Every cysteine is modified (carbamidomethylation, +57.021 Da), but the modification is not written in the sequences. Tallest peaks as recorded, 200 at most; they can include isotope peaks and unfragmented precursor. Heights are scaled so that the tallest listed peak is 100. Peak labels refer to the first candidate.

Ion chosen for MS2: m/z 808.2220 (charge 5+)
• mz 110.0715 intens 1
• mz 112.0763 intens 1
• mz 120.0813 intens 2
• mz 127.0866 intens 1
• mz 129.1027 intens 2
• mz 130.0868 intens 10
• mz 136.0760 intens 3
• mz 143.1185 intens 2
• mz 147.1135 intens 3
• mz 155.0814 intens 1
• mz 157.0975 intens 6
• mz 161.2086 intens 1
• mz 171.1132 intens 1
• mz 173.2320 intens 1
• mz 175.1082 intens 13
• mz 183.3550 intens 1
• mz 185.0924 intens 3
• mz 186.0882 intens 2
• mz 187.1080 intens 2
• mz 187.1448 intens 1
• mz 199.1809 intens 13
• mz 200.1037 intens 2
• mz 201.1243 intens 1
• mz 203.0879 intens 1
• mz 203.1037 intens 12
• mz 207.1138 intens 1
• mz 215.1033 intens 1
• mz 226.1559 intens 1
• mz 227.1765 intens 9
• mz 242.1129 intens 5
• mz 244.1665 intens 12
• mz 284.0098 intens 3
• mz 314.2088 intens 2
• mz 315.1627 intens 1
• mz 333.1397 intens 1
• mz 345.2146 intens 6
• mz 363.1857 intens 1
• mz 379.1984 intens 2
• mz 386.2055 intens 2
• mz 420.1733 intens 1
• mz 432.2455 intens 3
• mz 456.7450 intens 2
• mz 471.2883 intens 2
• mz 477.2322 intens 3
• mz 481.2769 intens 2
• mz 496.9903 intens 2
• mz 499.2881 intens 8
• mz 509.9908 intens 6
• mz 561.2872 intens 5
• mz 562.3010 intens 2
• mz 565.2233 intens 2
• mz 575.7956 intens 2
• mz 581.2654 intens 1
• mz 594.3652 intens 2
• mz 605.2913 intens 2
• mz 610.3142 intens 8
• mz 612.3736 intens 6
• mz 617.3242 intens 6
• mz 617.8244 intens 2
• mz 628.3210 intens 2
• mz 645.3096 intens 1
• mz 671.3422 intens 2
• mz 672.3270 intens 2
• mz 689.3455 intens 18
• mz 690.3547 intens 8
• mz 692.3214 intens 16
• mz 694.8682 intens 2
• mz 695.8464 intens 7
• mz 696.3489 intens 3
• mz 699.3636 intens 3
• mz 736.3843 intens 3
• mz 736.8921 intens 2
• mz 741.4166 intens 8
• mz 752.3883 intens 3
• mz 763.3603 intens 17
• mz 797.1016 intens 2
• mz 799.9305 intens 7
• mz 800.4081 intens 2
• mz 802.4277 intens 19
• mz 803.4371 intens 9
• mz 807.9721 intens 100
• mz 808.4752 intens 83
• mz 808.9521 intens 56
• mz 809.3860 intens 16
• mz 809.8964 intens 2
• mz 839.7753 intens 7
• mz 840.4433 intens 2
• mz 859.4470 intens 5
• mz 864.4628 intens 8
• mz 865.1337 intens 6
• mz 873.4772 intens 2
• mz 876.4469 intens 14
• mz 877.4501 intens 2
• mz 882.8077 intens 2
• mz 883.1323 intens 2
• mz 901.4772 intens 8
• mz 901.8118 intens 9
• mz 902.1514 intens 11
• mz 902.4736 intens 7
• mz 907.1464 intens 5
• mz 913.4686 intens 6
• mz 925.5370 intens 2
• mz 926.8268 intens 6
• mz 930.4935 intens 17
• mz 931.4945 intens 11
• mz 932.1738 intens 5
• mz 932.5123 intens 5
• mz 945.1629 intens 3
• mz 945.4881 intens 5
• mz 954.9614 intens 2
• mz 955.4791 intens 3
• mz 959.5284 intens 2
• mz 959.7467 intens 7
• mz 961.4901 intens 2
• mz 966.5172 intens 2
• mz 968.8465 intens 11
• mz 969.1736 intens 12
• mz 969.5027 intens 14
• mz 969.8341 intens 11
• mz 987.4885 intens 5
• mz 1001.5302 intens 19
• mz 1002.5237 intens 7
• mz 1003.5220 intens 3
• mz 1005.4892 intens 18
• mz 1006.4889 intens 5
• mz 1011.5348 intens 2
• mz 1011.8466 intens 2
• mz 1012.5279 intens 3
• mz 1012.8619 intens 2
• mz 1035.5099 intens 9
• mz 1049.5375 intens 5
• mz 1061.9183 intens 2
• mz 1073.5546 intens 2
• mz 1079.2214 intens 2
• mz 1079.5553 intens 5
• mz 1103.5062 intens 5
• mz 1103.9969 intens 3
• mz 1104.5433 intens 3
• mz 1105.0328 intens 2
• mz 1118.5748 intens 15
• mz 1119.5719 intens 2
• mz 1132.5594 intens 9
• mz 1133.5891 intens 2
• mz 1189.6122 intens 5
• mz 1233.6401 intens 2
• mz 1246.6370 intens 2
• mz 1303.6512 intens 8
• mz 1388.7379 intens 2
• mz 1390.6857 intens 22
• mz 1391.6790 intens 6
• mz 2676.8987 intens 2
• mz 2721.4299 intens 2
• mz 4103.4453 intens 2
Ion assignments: 147.11 -> y(1) +K; 244.17 -> y(2) +P; 345.21 -> y(3) +T; 432.25 -> y(4) +S; 561.29 -> y(5) +E; 689.35 -> y(6) +Q; 802.43 -> y(7) +L; 930.49 -> y(8) +Q; 1001.53 -> y(9) +A; 1132.56 -> y(10) +M; 203.10 -> b(2) +TT; 907.15 -> b(26)+++; 1388.74 -> b(27)++ +G; 968.85 -> b(28)+++ +Q; 1012.53 -> b(29)+++ +M; 129.10 -> y(1)-H2O; 130.09 -> y(1)-NH3; 226.16 -> y(2)-H2O; 671.34 -> y(6)-H2O; 672.33 -> y(6)-NH3; 913.47 -> y(8)-NH3; 456.75 -> y(8)-H2O++; 185.09 -> b(2)-H2O; 242.11 -> b(3)-H2O; 901.48 -> b(19)-H2O++; 175.11 -> a(2); 110.07 -> H immonium; 690.35 -> y(6) isotope; 803.44 -> y(7) isotope; 931.49 -> y(8) isotope; 969.17 -> b(28)+++ isotope; 969.50 -> b(28)+++ 2nd isotope; 969.83 -> b(28)+++ 3rd isotope; 1012.86 -> b(29)+++ isotope
Matches:
1. TTGPSSEGHPAALVVSKLSLRWALMEGQMAQLQESTPK isolated at M+1 - fairly confident, 90%
Formula: C175H287N49O56S2
Calculated mass: 4035.0558 Da
Explained intensity: 27%
Backbone bonds with an ion: 13 of 37
Protein: Protein FAM234B (FAM234B, A2RU67)
Organism: Homo sapiens
Neutral mass: 4036.074 Da (M+1 peak)
Residues whose order the peaks leave open: G3-E26
Probably co-isolated: ILSGGALELASQNTDK (2+), giving 227.18 -> b(2); 314.21 -> b(3); 363.19 -> y(3); 477.23 -> y(4); 499.29 -> b(6); 605.29 -> y(5); 612.37 -> b(7); 692.32 -> y(6); 741.42 -> b(8); 763.36 -> y(7); 876.45 -> y(8); 925.54 -> b(10); 1005.49 -> y(9); 1118.57 -> y(10); 1189.61 -> y(11); 1246.64 -> y(12); 1303.65 -> y(13); 1390.69 -> y(14)

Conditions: Species sampled: Homo sapiens. The peptides result from digestion with trypsin. The fragmentation method was HCD.